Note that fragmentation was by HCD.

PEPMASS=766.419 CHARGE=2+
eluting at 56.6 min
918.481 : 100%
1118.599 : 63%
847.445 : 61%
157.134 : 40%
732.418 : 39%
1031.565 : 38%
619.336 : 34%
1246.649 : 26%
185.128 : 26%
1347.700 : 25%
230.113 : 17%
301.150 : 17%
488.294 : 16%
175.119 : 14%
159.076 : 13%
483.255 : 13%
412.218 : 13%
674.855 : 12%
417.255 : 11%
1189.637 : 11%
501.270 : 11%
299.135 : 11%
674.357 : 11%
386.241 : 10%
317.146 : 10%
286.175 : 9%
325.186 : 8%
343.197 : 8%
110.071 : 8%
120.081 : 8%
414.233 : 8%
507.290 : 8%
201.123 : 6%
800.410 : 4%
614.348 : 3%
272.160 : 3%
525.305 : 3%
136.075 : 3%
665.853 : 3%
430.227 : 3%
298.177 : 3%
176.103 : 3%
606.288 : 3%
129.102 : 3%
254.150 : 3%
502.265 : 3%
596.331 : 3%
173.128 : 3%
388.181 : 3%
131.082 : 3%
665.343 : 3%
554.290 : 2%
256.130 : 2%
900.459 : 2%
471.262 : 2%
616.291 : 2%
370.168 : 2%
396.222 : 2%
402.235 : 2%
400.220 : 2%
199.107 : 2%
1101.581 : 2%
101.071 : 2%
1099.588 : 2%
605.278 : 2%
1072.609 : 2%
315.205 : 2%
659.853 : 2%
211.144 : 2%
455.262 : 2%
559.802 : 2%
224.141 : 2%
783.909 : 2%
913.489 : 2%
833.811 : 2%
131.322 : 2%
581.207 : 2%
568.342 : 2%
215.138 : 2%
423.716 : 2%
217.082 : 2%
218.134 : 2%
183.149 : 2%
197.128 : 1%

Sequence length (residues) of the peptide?
Number of residues: 15.

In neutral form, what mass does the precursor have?
That works out to 1530.823 Da: (m/z − 1.00728) × 2.

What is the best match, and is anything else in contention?
AITGASLADIMAKRN [very high]

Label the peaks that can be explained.
  131.08 int(TG-28)
  157.13 a2
  159.08 int(TG)
  173.13 int(SL-28)
  185.13 b2
  197.13 int(IT-18)
  201.12 int(SL)
  215.14 int(IT)
  230.11 int(TGA)
  254.15 int(ITG-18)
  272.16 int(ITG)
  286.18 b3
  317.15 int(TGAS)
  325.19 b4-18
  343.20 b4
  386.24 a5
  396.22 b5-18
  414.23 b5
  417.26 y3
  471.26 y4-17
  483.26 b6-18
  488.29 y4
  501.27 b6
  559.80 y10^2
  596.33 b7-18
  614.35 b7
  619.34 y5
  665.34 y13-18^2
  674.36 y13^2
  674.86 y13^2 13C
  732.42 y6
  800.41 b9
  847.45 y7
  900.46 y8-18
  913.49 b10
  918.48 y8
  1031.57 y9
  1101.58 y10-17
  1118.60 y10
  1189.64 y11
  1246.65 y12
  1347.70 y13

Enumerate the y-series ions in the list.
y3, y4, y5, y6, y7, y8, y9, y10, y11, y12 and y13.

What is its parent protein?
Large ribosomal subunit protein eL24 (RPL24, P83731), residues 81 to 95.

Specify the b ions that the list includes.
b2, b3, b4, b5, b6, b7, b9 and b10.